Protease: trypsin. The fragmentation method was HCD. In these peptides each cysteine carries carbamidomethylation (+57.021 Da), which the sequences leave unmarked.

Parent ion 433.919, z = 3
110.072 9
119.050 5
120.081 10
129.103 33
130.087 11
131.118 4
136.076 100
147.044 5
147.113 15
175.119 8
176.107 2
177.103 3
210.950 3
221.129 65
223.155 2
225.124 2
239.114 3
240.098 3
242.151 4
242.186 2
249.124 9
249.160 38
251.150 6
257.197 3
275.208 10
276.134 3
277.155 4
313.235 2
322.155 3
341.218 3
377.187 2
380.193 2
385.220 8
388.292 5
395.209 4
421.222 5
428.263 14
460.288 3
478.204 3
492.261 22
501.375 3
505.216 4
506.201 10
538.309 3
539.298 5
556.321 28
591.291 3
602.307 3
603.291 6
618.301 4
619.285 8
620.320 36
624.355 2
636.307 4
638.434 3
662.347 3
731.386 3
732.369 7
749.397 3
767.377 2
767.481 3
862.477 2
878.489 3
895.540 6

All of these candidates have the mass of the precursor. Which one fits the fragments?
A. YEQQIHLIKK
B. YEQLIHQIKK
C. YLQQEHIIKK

Option: C; peptide: YLQQEHIIKK. The matched b and y ions number 5 for A, 3 for B and 8 for C.

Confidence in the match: 0.99
Assigned peaks: 110.07 is immonium H | 129.10 is y1-H2O | 130.09 is y1-NH3 | 136.08 is immonium Y | 147.11 is y1 | 249.16 is a2 | 257.20 is y2-H2O | 275.21 is y2 | 277.16 is b2 | 380.19 is int EHI | 388.29 is y3 | 501.38 is y4 | 638.43 is y5 | 767.48 is y6 | 895.54 is y7